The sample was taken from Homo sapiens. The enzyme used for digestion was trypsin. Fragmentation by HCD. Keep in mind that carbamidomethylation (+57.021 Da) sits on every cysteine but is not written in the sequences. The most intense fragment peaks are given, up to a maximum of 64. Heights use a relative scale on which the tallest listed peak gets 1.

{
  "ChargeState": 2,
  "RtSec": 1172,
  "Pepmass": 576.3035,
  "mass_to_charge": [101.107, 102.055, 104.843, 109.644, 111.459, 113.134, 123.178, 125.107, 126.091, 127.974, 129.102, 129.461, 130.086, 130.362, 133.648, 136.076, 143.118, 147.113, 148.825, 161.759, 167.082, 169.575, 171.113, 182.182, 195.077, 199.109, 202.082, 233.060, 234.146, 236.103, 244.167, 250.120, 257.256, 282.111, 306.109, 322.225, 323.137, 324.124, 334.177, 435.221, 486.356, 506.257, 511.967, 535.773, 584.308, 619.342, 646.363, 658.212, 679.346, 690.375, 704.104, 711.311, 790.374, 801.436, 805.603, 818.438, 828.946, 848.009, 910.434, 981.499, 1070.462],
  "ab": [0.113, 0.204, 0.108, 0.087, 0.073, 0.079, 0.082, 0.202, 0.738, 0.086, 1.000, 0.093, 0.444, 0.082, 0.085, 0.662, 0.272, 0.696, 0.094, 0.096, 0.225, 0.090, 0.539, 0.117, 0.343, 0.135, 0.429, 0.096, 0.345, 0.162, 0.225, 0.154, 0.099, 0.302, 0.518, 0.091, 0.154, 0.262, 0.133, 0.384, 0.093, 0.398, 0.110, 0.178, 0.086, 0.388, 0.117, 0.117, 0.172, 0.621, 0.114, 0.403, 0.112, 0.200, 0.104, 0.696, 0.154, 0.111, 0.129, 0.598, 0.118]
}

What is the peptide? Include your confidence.
1. [Acetyl]-KYQAIASNSK 99%

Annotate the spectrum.
129.102 = y(1)-H2O, 147.113 = y(1), 818.438 = y(8), 136.076 = immonium Y, 690.375 = y(7), 981.499 = y(9), 171.113 = b(1), 130.086 = y(1)-NH3, 202.082 = internal SN, 506.257 = y(5), 619.342 = y(6), 435.221 = y(4), 234.146 = y(2), 143.118 = a(1), 334.177 = b(2), 646.363 = b(5), 101.107 = immonium K

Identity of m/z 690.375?
For m/z 690.375, the assignment is y(7): the last 7 residues (AIASNSK), charge 1+.

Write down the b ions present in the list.
b1, b2 and b5.

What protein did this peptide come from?
Erlin-1 (ERLIN1, O75477), residues 287 to 296.